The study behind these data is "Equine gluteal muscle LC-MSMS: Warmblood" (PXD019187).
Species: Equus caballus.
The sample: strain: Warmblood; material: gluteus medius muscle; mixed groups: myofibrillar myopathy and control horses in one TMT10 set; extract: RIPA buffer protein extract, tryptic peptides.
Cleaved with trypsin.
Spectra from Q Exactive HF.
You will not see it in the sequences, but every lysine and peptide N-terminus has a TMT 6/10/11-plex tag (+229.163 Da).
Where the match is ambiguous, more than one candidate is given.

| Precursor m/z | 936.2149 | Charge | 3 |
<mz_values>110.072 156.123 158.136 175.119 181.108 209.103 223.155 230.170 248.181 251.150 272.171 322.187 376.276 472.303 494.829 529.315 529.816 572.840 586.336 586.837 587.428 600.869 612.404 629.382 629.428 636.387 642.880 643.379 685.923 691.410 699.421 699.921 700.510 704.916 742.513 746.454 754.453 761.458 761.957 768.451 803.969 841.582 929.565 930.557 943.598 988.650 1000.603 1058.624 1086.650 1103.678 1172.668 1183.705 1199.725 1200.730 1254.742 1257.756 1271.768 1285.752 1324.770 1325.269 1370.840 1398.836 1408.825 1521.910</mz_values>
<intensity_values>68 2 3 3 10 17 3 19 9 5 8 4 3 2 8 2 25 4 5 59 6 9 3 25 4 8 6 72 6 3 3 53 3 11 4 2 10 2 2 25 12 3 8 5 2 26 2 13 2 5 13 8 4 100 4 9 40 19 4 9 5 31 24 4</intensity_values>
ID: KLNEDNLLHAPDFVIKPR [very high]
PTMs: only the fixed ones
Elemental formula: C120[13C]12H215N30[15N]3O33
Theoretical neutral mass: 2805.6474 Da
Matched intensity: 89%
Bonds covered: 16 of 17
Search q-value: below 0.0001
Protein's organism: Equus caballus
Ion assignments: 1200.730 y8+, 643.379 b7++, 110.072 imm. H, 586.837 b6++, 699.921 b8++, 1271.768 y9+, 1398.836 b8+, 988.650 y6+, 529.816 b5++, 768.451 b9++, 1408.825 y10+, 230.170 intact tag, 1285.752 b7+, 209.103 internal HA, 1172.668 b6+, 1058.624 b5+, 803.969 b10++, 704.916 y10++, 181.108 internal HA-CO, 1257.756 a7+, 600.869 y8++, 1183.705 y8-NH3+, 272.171 y2+, 494.829 y6++, 929.565 internal PDFVIK, 636.387 y9++, 587.428 b1+, 930.557 internal PDFVIK 13C, 1370.840 a8+, 251.150 internal LH, 1103.678 y7+, 742.513 y4+, 1521.910 y11+, 322.187 internal LHA, 1254.742 y9-NH3+, 629.428 y3+, 841.582 y5+, 175.119 y1+, 612.404 y3-NH3+, 691.410 b8-NH3++, 223.155 internal LH-CO, 700.510 b2+, 943.598 b4+, 761.957 y11++ 13C, 761.458 y11++, 472.303 b4++, 1086.650 y7-NH3+